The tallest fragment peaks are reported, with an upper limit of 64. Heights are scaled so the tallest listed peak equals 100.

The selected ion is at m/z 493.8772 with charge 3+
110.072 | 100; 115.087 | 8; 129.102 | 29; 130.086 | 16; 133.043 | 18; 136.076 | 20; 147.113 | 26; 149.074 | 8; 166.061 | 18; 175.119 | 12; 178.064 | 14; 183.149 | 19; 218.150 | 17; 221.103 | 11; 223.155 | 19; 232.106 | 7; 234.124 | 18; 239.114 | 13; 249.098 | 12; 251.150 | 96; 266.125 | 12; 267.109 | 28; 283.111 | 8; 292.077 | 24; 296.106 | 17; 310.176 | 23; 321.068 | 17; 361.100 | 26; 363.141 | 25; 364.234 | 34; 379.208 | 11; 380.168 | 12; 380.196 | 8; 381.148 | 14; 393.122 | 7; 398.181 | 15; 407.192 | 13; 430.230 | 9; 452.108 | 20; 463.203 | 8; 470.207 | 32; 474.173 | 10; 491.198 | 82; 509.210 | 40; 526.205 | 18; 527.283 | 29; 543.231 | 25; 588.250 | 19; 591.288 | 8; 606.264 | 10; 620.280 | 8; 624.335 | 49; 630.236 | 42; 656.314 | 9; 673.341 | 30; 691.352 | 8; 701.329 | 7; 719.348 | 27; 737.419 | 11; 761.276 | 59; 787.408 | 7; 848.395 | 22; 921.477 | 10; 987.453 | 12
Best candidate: ENHQPIMC[+57.0215]C[+57.0215]YK [95%] or EHNQPIMC[+57.0215]C[+57.0215]YK [5%]
The order of two neighbouring residues is in doubt.
Mods: carbamidomethylation on C8 and carbamidomethylation on C9 | Molecular formula: C61H94N18O19S3 | Intensity explained: 45% | Bonds covered: 8 of 10 | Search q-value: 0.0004 | Source protein: Cytoplasmic phosphatidylinositol transfer protein 1 (LOC118268998, A0A2H1V1D9) | Measured neutral mass: 1478.610 Da | Order not shown by the fragments: E1-H3
Identified fragments (top candidate):
H immonium: 110.07
b4-H2O: 491.20
y5: 761.28
y4: 630.24
b4: 509.21
y3: 470.21
y1-H2O: 129.10
b6: 719.35
y1: 147.11
b3-H2O: 363.14
y2: 310.18
Y immonium: 136.08
internal-MC[+57.0215]C[+57.0215]: 452.11
b5-H2O: 588.25
C(cam) immonium: 133.04
y1-NH3: 130.09
b3: 381.15
internal-NHQ: 380.17
b5: 606.26
a6: 691.35
b6-H2O: 701.33

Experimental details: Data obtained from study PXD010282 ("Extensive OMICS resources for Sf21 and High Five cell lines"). The study covers Spodoptera frugiperda and Trichoplusia ni. Conditions of this sample: strain: Sf21; material: cells; extract: tryptic peptides, high pH reversed-phase prefractionated; method: MaxQuant Andromeda peak list, HCD FTMS. The sample was digested using trypsin. Multiply charged fragments may be listed at their singly charged m/z, since the data were charge-deconvoluted.